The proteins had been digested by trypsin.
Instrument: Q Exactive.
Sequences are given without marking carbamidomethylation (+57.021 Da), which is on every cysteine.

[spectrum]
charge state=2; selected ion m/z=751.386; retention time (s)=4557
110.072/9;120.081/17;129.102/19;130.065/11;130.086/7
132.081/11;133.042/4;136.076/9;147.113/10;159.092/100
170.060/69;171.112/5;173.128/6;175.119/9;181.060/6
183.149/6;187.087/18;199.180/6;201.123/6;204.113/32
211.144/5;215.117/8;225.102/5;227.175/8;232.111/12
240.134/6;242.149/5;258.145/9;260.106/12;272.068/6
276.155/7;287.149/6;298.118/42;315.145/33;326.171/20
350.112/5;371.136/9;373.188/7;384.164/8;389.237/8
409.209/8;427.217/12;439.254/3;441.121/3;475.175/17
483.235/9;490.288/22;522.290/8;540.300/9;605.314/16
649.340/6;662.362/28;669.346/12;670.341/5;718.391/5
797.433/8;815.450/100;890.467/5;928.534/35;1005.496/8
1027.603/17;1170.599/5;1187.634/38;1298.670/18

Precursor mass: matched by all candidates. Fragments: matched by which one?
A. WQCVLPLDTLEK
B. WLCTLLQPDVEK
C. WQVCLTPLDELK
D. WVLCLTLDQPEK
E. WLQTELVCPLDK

The answer is A. Matched ions (b and y): 12 for A, 2 for B, 6 for C, 2 for D and 1 for E.

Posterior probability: 90%
Identified fragments: 147.113 -> y1, 276.155 -> y2, 389.237 -> y3, 490.288 -> y4, 605.314 -> y5, 718.391 -> y6, 815.450 -> y7, 928.534 -> y8, 1027.603 -> y9, 1187.634 -> y10, 315.145 -> b2, 475.175 -> b3, 129.102 -> y1-H2O, 130.086 -> y1-NH3, 258.145 -> y2-H2O, 797.433 -> y7-H2O, 1170.599 -> y10-NH3, 1298.670 -> y11-NH3, 649.340 -> y11-H2O^2, 298.118 -> b2-NH3, 287.149 -> a2, 183.149 -> int. LP-CO, 211.144 -> int. LP, 232.111 -> int. CV-CO, 260.106 -> int. CV, 326.171 -> int. PLD, 373.188 -> int. CVL, 427.217 -> int. PLDT, 439.254 -> int. LPLD, 540.300 -> int. PLDTL, 669.346 -> int. PLDTLE, 133.042 -> imm C(cam), 159.092 -> imm W